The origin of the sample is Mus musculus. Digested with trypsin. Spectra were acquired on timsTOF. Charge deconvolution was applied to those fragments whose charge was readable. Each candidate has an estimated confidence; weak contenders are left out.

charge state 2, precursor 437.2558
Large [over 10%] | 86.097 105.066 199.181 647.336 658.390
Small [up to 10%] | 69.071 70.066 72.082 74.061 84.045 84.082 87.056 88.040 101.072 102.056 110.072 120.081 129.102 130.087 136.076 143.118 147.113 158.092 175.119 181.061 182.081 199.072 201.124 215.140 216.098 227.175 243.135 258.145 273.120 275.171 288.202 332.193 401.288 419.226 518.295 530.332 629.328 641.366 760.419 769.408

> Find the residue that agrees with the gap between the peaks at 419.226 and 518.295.
It works out to 99.069, which fits valine (V) (residue mass 99.068).

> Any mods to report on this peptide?
No reportable modification.

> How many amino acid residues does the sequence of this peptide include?
8 residues long.

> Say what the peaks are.
y_1 (147.113), y_2 (275.171), y_3 (332.193), y_4 (419.226), y_5 (518.295), y_6 (647.336), y_7 (760.419), b_2 (227.175), y_1-H2O (129.102), y_1-NH3 (130.087), y_2-NH3 (258.145), y_6-H2O (629.328), a_2 (199.181), internal IE-CO (215.140), internal IE (243.135), internal SGQ (273.120), immonium V (72.082), immonium E-H2O (84.045), immonium K-NH3 (84.082), immonium L/I (86.097), immonium Q (101.072), immonium E (102.056)

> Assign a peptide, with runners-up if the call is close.
IIEVSGQK
Certainty: very strong
Runners-up: none close

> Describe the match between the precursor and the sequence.
The error is +0.4 ppm, given a calculated m/z of 437.2556.